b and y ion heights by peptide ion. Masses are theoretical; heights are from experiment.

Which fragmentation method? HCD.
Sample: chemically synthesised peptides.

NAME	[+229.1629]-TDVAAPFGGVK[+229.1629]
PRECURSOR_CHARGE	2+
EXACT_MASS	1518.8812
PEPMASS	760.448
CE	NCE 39
peak(331.218, 12) = b1
peak(376.276, 46) = y1
peak(417.258, 1) = y6^2
peak(446.245, 100) = b2
peak(475.344, 7) = y2
peak(532.366, 12) = y3
peak(545.313, 38) = b3
peak(589.387, 22) = y4
peak(616.350, 59) = b4
peak(687.387, 41) = b5
peak(736.456, 7) = y5
peak(784.440, 2) = b6
peak(833.508, 50) = y6
peak(904.545, 12) = y7
peak(931.509, 3) = b7
peak(975.582, 8) = y8
peak(988.530, 2) = b8
peak(1045.552, 3) = b9
peak(1074.651, 4) = y9
peak(1144.620, 2) = b10
peak(1189.678, 2) = y10
$$$$

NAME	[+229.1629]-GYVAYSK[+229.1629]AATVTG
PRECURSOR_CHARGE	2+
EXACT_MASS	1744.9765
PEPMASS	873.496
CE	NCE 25
peak(287.192, 5) = b1
peak(450.255, 9) = b2
peak(549.323, 16) = b3
peak(614.361, 7) = b7^2
peak(620.361, 13) = b4
peak(649.879, 20) = b8^2
peak(685.398, 39) = b9^2
peak(735.922, 59) = b10^2
peak(783.424, 8) = b5
peak(785.456, 100) = b11^2
peak(835.980, 61) = b12^2
peak(876.535, 4) = y7
peak(963.567, 9) = y8
peak(1126.631, 8) = y9
peak(1197.668, 9) = y10
peak(1296.736, 5) = y11
$$$$

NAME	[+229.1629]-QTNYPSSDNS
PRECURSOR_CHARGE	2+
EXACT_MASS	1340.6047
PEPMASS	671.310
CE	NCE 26
peak(220.093, 6) = y2
peak(422.152, 4) = y4
peak(573.319, 26) = b3
peak(606.237, 24) = y6
peak(736.383, 100) = b4
peak(920.468, 24) = b6
peak(1007.500, 12) = b7
peak(1122.526, 22) = b8
$$$$

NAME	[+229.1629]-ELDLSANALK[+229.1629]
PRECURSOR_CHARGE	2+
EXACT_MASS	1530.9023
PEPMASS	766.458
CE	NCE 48
peak(359.213, 64) = b1
peak(376.276, 35) = y1
peak(472.297, 16) = b2
peak(473.300, 2) = y7^2
peak(489.360, 13) = y2
peak(560.397, 8) = y3
peak(587.324, 100) = b3
peak(674.440, 5) = y4
peak(700.408, 17) = b4
peak(745.477, 3) = y5
peak(787.440, 17) = b5
peak(832.509, 4) = y6
peak(858.477, 8) = b6
peak(945.593, 3) = y7
peak(972.520, 11) = b7
peak(1043.557, 3) = b8
peak(1173.704, 2) = y9
$$$$

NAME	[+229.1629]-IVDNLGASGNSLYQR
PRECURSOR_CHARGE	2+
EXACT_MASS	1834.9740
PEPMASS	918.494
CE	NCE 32
peak(175.119, 31) = y1
peak(303.178, 6) = y2
peak(343.254, 79) = b1
peak(442.323, 34) = b2
peak(466.241, 8) = y3
peak(557.350, 100) = b3
peak(579.325, 5) = y4
peak(666.357, 5) = y5
peak(671.393, 29) = b4
peak(780.400, 2) = y6
peak(784.477, 24) = b5
peak(837.421, 8) = y7
peak(841.498, 14) = b6
peak(912.535, 15) = b7
peak(924.453, 11) = y8
peak(995.490, 7) = y9
peak(999.567, 7) = b8
peak(1052.512, 32) = y10
peak(1056.589, 2) = b9
peak(1165.596, 10) = y11
peak(1170.632, 4) = b10
peak(1257.664, 5) = b11
peak(1279.639, 45) = y12
peak(1370.748, 5) = b12
peak(1394.666, 18) = y13
peak(1493.734, 24) = y14
peak(1533.811, 3) = b13
peak(1661.870, 5) = b14
$$$$